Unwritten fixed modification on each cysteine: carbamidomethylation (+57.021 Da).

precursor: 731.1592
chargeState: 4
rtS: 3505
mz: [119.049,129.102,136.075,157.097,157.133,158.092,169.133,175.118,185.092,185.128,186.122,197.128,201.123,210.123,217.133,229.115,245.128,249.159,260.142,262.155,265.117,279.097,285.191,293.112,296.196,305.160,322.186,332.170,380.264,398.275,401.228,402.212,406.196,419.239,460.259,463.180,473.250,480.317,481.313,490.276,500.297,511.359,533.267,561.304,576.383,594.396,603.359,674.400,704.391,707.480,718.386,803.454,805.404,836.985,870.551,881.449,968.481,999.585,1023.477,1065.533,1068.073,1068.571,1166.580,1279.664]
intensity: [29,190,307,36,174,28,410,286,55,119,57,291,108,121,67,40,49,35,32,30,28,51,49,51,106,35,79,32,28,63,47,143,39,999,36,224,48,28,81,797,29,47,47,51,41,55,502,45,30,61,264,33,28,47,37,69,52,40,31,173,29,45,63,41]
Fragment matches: 129.102 [int VG-CO], 136.075 [imm. Y], 157.097 [int VG], 157.133 [a2], 158.092 [y1-NH3], 169.133 [int PV-CO], 175.118 [y1], 185.092 [int PS], 185.128 [b2], 186.122 [int GK], 197.128 [int PV], 201.123 [int LS], 210.123 [y3^2+], 217.133 [int PF-CO], 229.115 [int DL], 245.128 [int PF], 260.142 [int MK], 265.117 [int YE-CO], 279.097 [int YD], 285.191 [int VGK], 293.112 [int YE], 296.196 [int PVV], 305.160 [y2-NH3], 322.186 [y2], 398.275 [int VGKI], 401.228 [y3-H2O], 402.212 [y3-NH3], 406.196 [int LYE], 419.239 [y3], 460.259 [int LSMK], 463.180 [int PSYD], 473.250 [y4-NH3], 480.317 [b5], 481.313 [int PVVGK], 490.276 [y4], 533.267 [y9^2+], 594.396 [int PVVGKI], 603.359 [y5], 718.386 [y6], 881.449 [y7], 968.481 [y8], 1065.533 [y9], 1166.580 [y10], 1279.664 [y11]
Possible identities:
1) LAPVVGKILYELSMKLTPSYDLAPFR (99%)
Mods: none
Formula: C138H221N31O36S
Theoretical neutral mass: 2920.6136 Da
Precursor mass error: -2.0 ppm
Matched intensity: 90%
Measured neutral mass: 2920.608 Da

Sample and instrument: The sample was obtained from Homo sapiens. The enzyme used for digestion was trypsin. These are HCD spectra.